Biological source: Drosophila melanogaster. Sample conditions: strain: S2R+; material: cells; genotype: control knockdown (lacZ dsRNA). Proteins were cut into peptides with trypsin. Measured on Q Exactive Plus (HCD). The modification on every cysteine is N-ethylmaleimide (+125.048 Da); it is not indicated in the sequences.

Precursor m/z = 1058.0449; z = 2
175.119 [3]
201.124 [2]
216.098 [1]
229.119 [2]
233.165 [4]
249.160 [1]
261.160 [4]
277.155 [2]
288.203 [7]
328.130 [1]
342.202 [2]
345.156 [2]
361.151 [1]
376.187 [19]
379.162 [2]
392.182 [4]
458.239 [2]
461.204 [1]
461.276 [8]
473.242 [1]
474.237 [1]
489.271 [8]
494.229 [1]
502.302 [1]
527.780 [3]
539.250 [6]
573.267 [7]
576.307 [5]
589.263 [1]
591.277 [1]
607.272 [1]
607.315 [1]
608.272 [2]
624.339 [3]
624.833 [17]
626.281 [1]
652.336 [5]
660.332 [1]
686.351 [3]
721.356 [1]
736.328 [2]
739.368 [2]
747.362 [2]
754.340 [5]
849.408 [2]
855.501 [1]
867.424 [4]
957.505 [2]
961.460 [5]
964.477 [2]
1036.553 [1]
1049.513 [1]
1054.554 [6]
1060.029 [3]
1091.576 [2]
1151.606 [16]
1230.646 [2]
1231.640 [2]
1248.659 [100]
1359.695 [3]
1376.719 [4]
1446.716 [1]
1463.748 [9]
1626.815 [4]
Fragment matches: 175.119 (y1 +R), 288.203 (y2 +L), 660.332 (y5 +QED), 747.362 (y6 +S), 957.505 (y8 +PI), 1054.554 (y9 +P), 527.780 (y9^2), 1151.606 (y10 +P), 576.307 (y10^2), 1248.659 (y11 +P), 624.833 (y11^2), 1376.719 (y12 +Q), 1463.748 (y13 +S), 1626.815 (y14 +Y), 261.160 (b2 +FI), 376.187 (b3 +D), 489.271 (b4 +I), 652.336 (b5 +Y), 739.368 (b6 +S), 867.424 (b7 +Q), 964.477 (b8 +P), 1230.646 (y11-H2O), 1231.640 (y11-NH3), 1359.695 (y12-NH3), 1446.716 (y13-NH3), 721.356 (b6-H2O), 849.408 (b7-H2O), 233.165 (a2), 461.276 (a4), 624.339 (a5), 201.124 (IS internal), 216.098 (SQ internal), 229.119 (ID internal), 249.160 (IY-CO internal), 277.155 (IY internal), 342.202 (IDI internal), 361.151 (YSQ-H2O internal), 379.162 (YSQ internal), 392.182 (DIY internal), 502.302 (PPPPI internal)
Peptide call: FIDIYSQPPPPISQEDLR - 99%
Elemental formula: C97H147N23O30; Theoretical neutral mass: 2114.0684 Da; Explained intensity: 83%; Backbone bonds with an ion: 13 of 17; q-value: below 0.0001; Measured neutral mass: 2114.075 Da